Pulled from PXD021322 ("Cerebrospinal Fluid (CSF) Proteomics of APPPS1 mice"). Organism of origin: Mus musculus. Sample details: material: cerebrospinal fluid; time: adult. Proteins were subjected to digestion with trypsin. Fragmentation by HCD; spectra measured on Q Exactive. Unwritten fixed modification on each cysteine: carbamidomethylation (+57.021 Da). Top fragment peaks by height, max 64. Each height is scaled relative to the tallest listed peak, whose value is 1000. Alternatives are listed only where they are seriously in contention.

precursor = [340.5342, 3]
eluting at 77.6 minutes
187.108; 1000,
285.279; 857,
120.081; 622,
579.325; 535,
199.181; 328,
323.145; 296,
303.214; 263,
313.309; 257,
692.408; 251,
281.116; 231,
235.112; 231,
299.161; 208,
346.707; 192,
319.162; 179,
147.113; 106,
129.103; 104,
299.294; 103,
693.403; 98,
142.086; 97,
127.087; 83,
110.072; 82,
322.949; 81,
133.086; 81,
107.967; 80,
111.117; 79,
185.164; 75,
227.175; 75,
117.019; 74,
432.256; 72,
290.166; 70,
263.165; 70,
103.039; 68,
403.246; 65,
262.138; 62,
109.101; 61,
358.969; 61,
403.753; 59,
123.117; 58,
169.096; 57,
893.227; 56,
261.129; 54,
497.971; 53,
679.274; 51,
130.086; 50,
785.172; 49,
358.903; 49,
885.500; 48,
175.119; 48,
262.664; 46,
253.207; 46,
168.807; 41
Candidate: DVILFEKR 0.99
Formula: C47H78N12O13
Monoisotopic mass: 1018.5811 Da
Mass error: -0.4 ppm
Share of listed intensity explained: 39%
Cleavages seen: 6 of 7
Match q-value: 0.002
Taxon: Mus musculus
Observed mass: 1018.581 Da
Labelled peaks: 175.12 y1 +R, 303.21 y2 +K, 432.26 y3 +E, 579.33 y4 +F, 290.17 y4^2, 692.41 y5 +L, 346.71 y5^2, 403.25 y6^2 +I, 187.11 a2, 120.08 Imm-F